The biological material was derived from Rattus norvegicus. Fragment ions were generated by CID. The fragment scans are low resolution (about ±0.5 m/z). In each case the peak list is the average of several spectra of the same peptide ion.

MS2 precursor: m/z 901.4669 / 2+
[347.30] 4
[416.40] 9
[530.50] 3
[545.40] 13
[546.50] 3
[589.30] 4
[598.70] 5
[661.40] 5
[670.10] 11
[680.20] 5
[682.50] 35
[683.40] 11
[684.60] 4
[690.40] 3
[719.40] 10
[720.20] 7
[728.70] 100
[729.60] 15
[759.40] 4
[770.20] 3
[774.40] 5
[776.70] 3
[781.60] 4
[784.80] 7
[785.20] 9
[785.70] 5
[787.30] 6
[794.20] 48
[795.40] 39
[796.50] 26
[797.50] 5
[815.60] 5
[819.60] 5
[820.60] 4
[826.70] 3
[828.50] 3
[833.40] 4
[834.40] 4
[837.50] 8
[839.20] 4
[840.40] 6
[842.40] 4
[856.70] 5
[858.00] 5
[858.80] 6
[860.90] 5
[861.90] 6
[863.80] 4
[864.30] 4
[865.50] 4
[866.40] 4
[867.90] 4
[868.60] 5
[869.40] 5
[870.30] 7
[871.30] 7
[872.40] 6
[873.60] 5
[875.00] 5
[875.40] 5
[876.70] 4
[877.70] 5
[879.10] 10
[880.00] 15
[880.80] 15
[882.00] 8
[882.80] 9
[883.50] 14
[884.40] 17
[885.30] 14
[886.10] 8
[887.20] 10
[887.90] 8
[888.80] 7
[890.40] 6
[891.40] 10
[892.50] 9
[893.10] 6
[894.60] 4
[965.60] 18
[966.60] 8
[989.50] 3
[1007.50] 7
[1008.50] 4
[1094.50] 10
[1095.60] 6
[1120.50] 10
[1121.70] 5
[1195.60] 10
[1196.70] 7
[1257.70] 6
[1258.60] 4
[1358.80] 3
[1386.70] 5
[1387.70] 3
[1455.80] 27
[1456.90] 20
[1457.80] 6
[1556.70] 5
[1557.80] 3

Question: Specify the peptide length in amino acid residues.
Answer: Residues: 15.

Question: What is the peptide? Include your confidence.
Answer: SKMPYTEAVIHEIQR
Certainty: 0.99
Close rivals: none found

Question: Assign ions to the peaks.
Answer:
728.70	y12²⁺
794.20	y13²⁺
682.50	y5
1455.80	y12
1456.90	y12 iso1
965.60	y8
545.40	y4
683.40	y5 iso1
1195.60	y10
719.40	y12-H2O²⁺
1120.50	b10
1094.50	y9
891.40	b8-NH3
416.40	y3
966.60	y8 iso1
837.50	b7
1196.70	y10 iso1
1007.50	b9
1257.70	b11
1095.60	y9 iso1
890.40	b8-H2O
1121.70	b10 iso1
1386.70	b12
347.30	b3
1258.60	b11 iso1
589.30	b5-H2O
894.60	y7
1008.50	b9 iso1
546.50	y4 iso1
989.50	b9-H2O
1387.70	b12 iso1
690.40	b6-H2O